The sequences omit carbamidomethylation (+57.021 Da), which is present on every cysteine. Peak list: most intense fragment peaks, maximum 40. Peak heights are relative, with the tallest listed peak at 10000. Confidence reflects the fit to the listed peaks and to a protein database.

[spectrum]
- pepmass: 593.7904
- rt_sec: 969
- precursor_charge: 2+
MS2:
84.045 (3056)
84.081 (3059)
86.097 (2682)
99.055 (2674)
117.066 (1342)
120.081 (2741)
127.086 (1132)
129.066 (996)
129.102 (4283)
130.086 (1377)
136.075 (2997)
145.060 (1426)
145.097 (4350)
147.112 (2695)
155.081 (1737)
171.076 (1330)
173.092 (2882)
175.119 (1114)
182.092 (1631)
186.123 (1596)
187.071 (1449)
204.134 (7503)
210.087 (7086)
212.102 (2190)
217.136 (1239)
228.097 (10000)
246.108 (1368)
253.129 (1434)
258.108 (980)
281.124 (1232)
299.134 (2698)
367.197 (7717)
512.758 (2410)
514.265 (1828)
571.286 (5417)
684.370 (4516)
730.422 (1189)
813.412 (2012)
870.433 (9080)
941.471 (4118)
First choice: GSTAGELGFYGK (99%)
Matched intensity: 82%; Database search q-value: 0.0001; From protein: Aminotransferase class V (TEPIRE1_1470, F4LUX8); Protein positions: 157-168; Protein's organism: Tepidanaerobacter acetatoxydans; Neutral mass: 1185.566 Da; Order not fixed by the main ion series: G1-S2
What each peak is: 84.045 -> Imm-E-H2O, 84.081 -> Imm-K-NH3, 86.097 -> Imm-L/I, 117.066 -> a2, 120.081 -> Imm-F, 129.066 -> AG internal, 129.102 -> y1-H2O, 130.086 -> y1-NH3, 136.075 -> Imm-Y, 145.060 -> b2, 145.097 -> TA-CO internal, 147.112 -> y1, 155.081 -> TA-H2O internal, 173.092 -> TA internal, 186.123 -> y2-H2O, 187.071 -> GE internal, 204.134 -> y2, 228.097 -> b3-H2O, 246.108 -> b3, 258.108 -> AGE internal, 299.134 -> b4-H2O, 367.197 -> y3, 512.758 -> y10-H2O++, 514.265 -> y4, 571.286 -> y5, 684.370 -> y6, 813.412 -> y7, 870.433 -> y8, 941.471 -> y9

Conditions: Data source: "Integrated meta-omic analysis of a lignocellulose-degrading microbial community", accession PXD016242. Conditions of this sample: organism: SEM1b microbial consortium (Ruminiclostridium thermocellum, Coprothermobacter proteolyticus, Methanothermobacter thermautotrophicus and others); material: cells from culture; medium: spruce cellulose medium; time: 18 h. Protease used: trypsin. Instrument = Q Exactive; fragmentation = HCD.